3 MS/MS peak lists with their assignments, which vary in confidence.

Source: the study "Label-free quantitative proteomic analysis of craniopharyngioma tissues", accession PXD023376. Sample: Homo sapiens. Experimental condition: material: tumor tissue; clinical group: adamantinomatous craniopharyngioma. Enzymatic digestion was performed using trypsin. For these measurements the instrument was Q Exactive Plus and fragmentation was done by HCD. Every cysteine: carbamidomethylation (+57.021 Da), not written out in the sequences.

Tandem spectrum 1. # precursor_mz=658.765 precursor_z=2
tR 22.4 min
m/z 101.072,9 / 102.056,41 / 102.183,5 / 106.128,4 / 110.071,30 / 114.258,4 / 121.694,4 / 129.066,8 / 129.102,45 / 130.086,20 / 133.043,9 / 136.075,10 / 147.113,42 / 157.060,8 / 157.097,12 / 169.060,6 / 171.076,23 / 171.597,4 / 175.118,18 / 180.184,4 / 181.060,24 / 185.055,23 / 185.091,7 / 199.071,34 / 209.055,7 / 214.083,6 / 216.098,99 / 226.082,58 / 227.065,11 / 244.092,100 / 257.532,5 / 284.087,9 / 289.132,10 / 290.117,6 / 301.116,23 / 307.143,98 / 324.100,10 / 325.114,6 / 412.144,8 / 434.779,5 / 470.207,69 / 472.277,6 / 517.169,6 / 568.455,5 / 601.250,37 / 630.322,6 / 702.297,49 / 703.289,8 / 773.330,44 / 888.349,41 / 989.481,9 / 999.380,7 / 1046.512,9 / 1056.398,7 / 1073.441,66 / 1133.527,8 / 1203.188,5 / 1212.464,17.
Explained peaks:
147.113	y1 +K
307.143	y2 +C
470.207	y3 +Y
601.250	y4 +M
702.297	y5 +T
773.330	y6 +A
888.349	y7 +D
1073.441	y9 +GQ
244.092	b2 +NE
301.116	b3 +G
129.102	y1-H2O
130.086	y1-NH3
289.132	y2-H2O
290.117	y2-NH3
999.380	y8-NH3
1056.398	y9-NH3
226.082	b2-H2O
227.065	b2-NH3
284.087	b3-NH3
412.144	b4-NH3
216.098	a2
324.100	internal-YC
101.072	Imm-Q
102.056	Imm-E
133.043	Imm-C(cam)
136.075	Imm-Y
Best candidate: NEGQDATMYCK
Match confidence: high
Alternative assignments: -
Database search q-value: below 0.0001
Stretches of unproven order: N1-E2

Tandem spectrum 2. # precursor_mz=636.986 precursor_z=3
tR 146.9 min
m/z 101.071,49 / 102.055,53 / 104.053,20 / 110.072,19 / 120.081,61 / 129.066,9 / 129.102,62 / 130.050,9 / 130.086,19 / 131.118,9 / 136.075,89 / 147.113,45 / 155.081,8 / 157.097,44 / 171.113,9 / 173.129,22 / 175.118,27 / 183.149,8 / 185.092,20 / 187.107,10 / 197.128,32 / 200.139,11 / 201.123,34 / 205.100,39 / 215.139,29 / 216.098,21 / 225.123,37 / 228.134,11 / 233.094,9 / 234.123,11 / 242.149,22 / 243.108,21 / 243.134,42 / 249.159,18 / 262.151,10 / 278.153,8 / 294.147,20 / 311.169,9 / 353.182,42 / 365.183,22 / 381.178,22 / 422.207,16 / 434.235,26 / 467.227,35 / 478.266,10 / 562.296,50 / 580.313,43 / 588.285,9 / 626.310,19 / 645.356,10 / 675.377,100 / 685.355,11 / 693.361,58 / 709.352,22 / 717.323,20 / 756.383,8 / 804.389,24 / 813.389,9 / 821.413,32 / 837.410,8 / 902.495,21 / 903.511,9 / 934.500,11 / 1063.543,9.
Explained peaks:
147.113	y1 +K
278.153	y2 +M
365.183	y3 +S
478.266	y4 +L
693.361	y6 +SQ
821.413	y7 +Q
934.500	y8 +L
1063.543	y9 +E
129.102	y1-H2O
130.086	y1-NH3
804.389	y7-NH3
580.313	y10-NH3²⁺
185.092	b2-CH4SO
101.071	Imm-Q
102.055	Imm-E
104.053	Imm-M
Best candidate: TM(ox)QNLEIELQSQLSMK
Match confidence: medium
Alternative assignments: TMQELEIELQSQLSMK at M+1, very low

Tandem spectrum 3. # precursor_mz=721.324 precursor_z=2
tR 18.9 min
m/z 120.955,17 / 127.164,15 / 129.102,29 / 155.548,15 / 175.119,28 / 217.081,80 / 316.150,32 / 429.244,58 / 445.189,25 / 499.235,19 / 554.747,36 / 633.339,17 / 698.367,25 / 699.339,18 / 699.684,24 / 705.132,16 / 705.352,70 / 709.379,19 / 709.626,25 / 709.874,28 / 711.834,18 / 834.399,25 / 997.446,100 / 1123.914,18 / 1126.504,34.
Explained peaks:
175.119	y1 +R
705.352	y6
834.399	y7 +E
997.446	y8 +Y
499.235	y8²⁺
1126.504	y9 +E
217.081	b2 +TD
316.150	b3 +V
445.189	b4 +E
554.747	y9-H2O²⁺
Best candidate: TDVEYESDEKAR
Match confidence: high
Alternative assignments: -
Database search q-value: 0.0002
Stretches of unproven order: T1-D2, S7-A11